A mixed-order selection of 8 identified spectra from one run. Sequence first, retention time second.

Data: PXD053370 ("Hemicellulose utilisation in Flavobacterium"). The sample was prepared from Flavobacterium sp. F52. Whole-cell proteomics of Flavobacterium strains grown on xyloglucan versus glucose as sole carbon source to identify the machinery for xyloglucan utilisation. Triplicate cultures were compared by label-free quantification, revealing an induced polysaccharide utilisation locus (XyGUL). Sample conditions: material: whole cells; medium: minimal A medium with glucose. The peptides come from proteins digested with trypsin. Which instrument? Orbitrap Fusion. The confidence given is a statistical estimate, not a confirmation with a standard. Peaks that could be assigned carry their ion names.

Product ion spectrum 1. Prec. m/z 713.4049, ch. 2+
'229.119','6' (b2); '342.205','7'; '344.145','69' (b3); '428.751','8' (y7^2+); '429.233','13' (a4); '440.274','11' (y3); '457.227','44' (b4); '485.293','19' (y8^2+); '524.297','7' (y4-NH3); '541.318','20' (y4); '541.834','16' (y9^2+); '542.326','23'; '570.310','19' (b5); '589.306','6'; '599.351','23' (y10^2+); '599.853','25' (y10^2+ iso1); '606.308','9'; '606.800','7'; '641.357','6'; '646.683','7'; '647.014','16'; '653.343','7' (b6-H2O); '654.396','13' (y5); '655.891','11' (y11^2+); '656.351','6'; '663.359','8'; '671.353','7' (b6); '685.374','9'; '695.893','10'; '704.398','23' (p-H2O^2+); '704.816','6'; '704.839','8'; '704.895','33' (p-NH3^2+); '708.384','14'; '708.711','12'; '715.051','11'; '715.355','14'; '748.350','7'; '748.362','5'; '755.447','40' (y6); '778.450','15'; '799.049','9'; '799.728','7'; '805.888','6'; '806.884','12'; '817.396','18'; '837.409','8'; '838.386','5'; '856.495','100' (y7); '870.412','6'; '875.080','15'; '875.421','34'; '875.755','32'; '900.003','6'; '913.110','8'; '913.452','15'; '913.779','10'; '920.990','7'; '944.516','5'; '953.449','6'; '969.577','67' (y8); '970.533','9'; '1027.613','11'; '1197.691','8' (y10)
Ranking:
1) DIDILTTITHKR, probability 99%
Retention time: 34.3 min

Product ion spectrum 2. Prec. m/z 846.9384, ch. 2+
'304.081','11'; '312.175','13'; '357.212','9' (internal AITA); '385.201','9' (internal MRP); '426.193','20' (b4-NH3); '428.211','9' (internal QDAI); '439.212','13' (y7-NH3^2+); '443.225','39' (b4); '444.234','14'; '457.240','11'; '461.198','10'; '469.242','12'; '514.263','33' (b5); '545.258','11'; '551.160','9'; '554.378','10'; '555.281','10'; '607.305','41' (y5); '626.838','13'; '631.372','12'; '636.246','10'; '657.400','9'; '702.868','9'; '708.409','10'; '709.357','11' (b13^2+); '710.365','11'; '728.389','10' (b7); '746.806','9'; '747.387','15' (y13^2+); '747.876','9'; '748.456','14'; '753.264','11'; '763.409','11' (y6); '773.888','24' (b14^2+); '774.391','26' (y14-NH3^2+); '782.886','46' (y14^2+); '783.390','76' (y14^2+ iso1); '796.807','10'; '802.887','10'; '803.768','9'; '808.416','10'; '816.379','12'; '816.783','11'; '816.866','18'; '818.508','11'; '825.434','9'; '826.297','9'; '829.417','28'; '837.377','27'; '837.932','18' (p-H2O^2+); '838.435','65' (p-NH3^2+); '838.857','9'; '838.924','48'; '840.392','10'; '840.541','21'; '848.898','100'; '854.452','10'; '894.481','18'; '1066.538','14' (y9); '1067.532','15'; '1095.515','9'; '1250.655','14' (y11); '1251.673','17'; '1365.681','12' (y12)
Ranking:
1) KAQDAITAMRPYAEK, probability 99%
Retention time: 20.3 min

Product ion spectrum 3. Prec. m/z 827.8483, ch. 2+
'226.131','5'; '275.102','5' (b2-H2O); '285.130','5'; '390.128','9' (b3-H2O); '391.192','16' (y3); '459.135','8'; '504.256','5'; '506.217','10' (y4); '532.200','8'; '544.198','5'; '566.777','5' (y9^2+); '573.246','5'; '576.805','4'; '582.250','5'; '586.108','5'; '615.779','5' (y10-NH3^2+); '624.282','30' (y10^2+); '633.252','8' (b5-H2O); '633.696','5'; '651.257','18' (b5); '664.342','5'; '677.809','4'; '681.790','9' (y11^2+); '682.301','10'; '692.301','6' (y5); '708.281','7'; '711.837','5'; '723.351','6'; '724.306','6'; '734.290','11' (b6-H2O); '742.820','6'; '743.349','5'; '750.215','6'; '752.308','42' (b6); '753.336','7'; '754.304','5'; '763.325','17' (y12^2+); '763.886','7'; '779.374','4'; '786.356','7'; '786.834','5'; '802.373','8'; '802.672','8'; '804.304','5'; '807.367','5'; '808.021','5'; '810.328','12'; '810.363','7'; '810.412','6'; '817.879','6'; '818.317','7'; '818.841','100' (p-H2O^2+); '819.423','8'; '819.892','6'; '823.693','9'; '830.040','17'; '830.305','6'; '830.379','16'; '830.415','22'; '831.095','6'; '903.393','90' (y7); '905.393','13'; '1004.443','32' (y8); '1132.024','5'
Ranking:
1) EYDDKTPNWDSER, probability 99%
Retention time: 18.9 min

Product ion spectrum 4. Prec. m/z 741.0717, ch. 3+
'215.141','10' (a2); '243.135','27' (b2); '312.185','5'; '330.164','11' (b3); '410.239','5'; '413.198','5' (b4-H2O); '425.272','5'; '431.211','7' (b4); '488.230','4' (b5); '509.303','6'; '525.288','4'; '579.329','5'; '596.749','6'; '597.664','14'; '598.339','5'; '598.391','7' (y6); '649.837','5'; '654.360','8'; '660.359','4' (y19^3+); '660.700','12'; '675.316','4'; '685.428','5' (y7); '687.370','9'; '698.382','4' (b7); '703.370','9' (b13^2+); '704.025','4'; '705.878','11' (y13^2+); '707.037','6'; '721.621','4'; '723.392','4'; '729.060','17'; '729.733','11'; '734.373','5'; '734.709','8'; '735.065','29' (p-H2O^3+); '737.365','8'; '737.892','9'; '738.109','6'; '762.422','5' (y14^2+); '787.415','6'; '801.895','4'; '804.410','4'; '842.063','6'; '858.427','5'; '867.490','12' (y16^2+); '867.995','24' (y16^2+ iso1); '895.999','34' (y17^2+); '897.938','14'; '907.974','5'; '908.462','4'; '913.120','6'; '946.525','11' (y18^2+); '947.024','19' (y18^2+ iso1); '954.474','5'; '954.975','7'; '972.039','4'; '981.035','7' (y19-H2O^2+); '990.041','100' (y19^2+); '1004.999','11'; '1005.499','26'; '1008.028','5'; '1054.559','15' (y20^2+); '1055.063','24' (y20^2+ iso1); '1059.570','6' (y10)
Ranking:
1) LESTGPLLITHWGMSGPAILK, probability 99%
Retention time: 41.9 min

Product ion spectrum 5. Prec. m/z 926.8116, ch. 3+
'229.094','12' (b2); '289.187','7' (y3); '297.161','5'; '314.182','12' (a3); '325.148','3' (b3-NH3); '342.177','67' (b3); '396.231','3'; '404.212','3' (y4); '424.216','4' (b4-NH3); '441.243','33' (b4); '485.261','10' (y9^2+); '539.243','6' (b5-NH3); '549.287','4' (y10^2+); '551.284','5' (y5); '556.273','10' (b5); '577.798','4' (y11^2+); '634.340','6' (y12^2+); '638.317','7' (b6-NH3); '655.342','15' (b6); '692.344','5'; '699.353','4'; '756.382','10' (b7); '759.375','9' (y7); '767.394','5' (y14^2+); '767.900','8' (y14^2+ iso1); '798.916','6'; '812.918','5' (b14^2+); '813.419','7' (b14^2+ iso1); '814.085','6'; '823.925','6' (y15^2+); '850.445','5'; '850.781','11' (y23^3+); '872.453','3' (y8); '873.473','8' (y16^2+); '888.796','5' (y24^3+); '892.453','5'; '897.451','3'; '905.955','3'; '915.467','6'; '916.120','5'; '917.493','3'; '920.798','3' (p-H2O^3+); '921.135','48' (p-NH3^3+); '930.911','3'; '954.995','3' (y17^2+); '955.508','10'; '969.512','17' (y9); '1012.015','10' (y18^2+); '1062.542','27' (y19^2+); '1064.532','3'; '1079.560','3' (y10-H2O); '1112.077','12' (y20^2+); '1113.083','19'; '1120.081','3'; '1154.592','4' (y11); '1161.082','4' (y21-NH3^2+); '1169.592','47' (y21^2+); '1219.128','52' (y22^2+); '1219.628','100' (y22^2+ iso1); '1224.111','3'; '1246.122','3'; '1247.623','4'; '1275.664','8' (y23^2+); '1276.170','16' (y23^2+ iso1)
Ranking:
1) NNIVDVTNYVLHELGQPLHAFDAAK, probability 99%
Retention time: 45.9 min

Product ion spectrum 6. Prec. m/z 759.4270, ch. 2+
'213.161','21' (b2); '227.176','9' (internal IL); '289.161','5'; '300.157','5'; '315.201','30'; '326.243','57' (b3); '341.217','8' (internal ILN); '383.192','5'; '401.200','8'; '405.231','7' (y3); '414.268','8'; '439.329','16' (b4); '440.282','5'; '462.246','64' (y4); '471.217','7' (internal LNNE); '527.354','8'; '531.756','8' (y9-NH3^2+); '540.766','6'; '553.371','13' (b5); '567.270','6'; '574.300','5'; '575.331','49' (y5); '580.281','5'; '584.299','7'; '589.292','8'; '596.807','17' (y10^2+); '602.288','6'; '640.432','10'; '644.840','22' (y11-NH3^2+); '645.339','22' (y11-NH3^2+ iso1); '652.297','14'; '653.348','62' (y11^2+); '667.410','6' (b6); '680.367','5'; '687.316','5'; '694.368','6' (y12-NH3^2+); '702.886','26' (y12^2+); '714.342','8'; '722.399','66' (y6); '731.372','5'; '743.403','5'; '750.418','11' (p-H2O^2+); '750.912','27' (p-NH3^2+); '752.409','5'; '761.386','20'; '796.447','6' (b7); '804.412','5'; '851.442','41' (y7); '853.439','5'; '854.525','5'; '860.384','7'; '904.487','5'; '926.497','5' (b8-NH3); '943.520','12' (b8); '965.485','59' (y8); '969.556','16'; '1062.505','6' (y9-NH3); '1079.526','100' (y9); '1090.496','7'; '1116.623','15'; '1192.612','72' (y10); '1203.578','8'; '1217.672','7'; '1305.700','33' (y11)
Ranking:
1) IVILNNEFLGMVR, probability 99%
Retention time: 42.5 min

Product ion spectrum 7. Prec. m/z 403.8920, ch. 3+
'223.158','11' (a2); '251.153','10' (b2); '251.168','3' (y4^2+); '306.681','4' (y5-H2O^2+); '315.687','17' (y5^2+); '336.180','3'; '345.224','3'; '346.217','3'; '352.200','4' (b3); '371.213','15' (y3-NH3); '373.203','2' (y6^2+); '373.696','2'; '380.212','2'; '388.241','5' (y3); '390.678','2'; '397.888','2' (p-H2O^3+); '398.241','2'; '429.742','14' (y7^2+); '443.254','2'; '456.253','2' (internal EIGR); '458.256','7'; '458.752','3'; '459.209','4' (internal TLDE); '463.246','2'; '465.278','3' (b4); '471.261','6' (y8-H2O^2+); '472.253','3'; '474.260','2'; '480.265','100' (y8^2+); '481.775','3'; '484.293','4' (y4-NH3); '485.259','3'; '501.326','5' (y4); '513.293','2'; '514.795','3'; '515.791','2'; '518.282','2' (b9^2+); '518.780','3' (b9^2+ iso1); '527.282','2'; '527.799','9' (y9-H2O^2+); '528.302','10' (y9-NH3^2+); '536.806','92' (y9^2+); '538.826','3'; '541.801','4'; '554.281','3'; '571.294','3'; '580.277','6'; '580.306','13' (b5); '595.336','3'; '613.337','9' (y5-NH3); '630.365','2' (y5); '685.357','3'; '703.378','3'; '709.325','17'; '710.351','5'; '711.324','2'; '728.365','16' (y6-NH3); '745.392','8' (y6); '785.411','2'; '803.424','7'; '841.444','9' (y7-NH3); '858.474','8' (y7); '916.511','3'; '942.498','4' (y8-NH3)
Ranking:
1) HITLDEIGRR, probability 99%
Retention time: 19.1 min

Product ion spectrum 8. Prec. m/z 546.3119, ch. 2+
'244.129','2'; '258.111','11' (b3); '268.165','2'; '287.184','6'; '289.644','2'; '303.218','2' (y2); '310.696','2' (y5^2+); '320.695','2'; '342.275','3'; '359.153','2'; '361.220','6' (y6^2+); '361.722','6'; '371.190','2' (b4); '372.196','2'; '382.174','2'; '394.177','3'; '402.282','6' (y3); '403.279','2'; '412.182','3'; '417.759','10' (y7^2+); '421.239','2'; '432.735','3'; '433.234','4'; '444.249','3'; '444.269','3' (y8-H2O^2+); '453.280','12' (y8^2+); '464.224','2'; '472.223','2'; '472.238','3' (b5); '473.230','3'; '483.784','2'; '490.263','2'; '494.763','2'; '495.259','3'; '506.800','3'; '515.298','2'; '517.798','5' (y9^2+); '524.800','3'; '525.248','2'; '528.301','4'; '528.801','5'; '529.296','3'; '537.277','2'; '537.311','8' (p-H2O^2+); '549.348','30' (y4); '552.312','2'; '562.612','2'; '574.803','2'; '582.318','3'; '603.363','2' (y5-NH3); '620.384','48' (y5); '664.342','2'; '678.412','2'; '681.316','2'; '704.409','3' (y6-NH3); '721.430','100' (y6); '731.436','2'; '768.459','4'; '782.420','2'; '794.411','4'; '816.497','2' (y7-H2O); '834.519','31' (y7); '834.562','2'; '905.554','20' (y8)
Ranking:
1) GEALTAFVKR, probability 99%
Retention time: 23.9 min